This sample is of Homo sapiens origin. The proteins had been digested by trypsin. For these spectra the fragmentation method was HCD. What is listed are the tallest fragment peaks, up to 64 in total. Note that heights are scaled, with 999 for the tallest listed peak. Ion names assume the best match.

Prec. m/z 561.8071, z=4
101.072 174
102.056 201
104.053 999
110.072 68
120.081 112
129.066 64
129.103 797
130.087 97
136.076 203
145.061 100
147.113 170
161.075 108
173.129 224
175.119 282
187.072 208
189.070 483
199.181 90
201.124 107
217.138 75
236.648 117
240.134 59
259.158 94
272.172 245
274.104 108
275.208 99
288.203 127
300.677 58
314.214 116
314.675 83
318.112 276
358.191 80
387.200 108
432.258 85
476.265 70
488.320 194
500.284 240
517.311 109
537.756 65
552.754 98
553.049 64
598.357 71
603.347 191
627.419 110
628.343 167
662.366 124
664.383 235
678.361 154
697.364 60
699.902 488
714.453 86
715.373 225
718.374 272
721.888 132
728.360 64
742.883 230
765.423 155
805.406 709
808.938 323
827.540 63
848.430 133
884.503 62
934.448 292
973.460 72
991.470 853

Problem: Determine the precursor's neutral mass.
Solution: (m/z − 1.00728) × 4 = 2243.199 Da.

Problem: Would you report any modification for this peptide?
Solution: No modification to report.

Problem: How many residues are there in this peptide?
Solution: It contains 20 residues.

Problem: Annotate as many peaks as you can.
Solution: 147.113 is y1 +K | 275.208 is y2 +K | 627.419 is y6 | 314.214 is y6^2+ | 714.453 is y7 +S | 827.540 is y8 +I | 664.383 is y12^2+ | 699.902 is y13^2+ +A | 765.423 is y14^2+ +M | 808.938 is y15^2+ +S | 387.200 is b3 +TRE | 500.284 is b4 +L | 628.343 is b5 +Q | 314.675 is b5^2+ | 715.373 is b6 +S | 358.191 is b6^2+ | 129.103 is y1-H2O | 130.087 is y1-NH3 | 598.357 is y11-NH3^2+ | 697.364 is b6-H2O | 240.134 is internal PAA | 318.112 is internal MAD | 101.072 is imm Q | 102.056 is imm E | 104.053 is imm M

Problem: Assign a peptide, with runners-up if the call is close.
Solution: TRELQSMADQEKISPAALKK
Probability correct: 0.99

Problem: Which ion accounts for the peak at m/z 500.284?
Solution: Ion: b4. m/z: 500.284. Corresponds to the first 4 residues (TREL), charge 1+.

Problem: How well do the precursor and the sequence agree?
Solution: The m/z calculates to 561.8059, so the error is +2.2 ppm.